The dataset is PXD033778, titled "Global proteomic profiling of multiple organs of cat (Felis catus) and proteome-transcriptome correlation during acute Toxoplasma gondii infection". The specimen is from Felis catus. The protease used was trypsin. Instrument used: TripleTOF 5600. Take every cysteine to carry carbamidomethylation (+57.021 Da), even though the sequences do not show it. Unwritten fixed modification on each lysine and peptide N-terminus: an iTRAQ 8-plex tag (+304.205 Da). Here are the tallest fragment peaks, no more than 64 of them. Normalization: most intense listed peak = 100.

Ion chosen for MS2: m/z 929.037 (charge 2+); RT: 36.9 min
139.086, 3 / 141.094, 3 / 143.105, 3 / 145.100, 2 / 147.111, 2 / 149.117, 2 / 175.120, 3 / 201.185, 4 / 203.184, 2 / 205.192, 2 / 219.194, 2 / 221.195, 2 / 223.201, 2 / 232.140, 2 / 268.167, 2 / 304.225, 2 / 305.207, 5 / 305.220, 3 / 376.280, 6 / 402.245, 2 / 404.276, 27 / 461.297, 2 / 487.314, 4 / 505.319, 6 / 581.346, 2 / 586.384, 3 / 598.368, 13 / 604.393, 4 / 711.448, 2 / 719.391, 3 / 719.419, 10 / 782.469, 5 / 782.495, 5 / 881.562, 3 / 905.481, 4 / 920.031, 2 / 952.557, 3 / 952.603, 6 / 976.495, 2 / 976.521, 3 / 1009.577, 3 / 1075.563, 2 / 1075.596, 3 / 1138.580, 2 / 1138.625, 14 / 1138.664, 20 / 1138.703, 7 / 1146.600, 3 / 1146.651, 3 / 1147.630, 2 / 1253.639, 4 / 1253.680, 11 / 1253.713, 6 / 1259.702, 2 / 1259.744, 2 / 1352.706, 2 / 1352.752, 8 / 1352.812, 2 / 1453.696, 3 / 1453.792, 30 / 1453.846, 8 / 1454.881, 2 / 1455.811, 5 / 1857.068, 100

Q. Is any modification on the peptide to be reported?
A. No, none to report.

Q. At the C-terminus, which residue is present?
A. Arginine (R).

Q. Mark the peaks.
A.
| m/z | ion |
|---|---|
| 175.120 | y1 |
| 232.140 | y2 |
| 402.245 | y4 |
| 598.368 | y6 |
| 711.448 | y7 |
| 782.495 | y8 |
| 881.562 | y9 |
| 952.603 | y10 |
| 1138.664 | y12 |
| 1253.680 | y13 |
| 1352.752 | y14 |
| 1453.792 | y15 |
| 404.276 | b1 |
| 505.319 | b2 |
| 604.393 | b3 |
| 719.419 | b4 |
| 905.481 | b6 |
| 976.521 | b7 |
| 1075.596 | b8 |
| 1146.651 | b9 |
| 1259.702 | b10 |
| 1455.811 | b12 |
| 581.346 | y6-NH3 |
| 487.314 | b2-H2O |
| 586.384 | b3-H2O |
| 376.280 | a1 |
| 920.031 | prec-H2O^2+ |
| 1857.068 | prec |
| 268.167 | int(PVA) |

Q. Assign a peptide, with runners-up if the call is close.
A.
#1 VTVDGEAVALPVAVGR, 0.99

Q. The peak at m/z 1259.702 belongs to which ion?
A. m/z 1259.702 is identified as b10, representing the first 10 residues (VTVDGEAVAL), charge 1+.

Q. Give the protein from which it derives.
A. VWFD domain-containing protein (FCGBP, A0ABI8AHQ9), residues 2568 to 2583.

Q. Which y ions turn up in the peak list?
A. y1, y2, y4, y6, y7, y8, y9, y10, y12, y13, y14 and y15.